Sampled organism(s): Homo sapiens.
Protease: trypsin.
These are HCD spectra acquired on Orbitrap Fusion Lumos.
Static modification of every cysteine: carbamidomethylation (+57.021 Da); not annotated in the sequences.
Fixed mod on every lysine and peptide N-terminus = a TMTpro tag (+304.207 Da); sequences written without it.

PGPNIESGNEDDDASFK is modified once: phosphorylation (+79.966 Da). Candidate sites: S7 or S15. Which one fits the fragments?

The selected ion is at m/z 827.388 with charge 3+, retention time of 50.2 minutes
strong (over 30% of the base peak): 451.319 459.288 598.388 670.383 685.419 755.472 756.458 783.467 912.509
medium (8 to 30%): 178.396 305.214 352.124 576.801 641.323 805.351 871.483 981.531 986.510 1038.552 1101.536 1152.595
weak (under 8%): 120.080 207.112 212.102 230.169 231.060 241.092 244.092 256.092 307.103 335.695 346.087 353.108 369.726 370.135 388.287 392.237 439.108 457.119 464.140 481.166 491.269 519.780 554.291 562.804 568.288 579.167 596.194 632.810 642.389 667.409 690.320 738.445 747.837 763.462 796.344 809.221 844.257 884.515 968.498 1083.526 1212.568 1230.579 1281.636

Modified at S7: PGPNIES(ph)GNEDDDASFK. The site that agrees with y3 at 685.419, y4 at 756.458 and y7 at 1101.536 is S7 and not S15.

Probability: 0.99
Assigned peaks: 783.467 b5, 685.419 y3, 451.319 y1, 598.388 y2, 670.383 b4, 459.288 b2, 912.509 b6, 755.472 a5, 756.458 y4, 1101.536 y7, 871.483 y5, 986.510 y6, 305.214 tag ion, 981.531 b7-H3PO4, 1038.552 b8-H3PO4, 1152.595 b9-H3PO4, 369.726 y4-H2O++, 1083.526 y7-H2O, 231.060 int. DD, 1281.636 b10-H3PO4, 346.087 int. DDD, 120.080 immonium F, 1212.568 y8-H2O, 738.445 y4-H2O, 642.389 a4, 1230.579 y8, 667.409 y3-H2O, 884.515 a6, 968.498 y6-H2O, 212.102 int. PN, 244.092 int. NE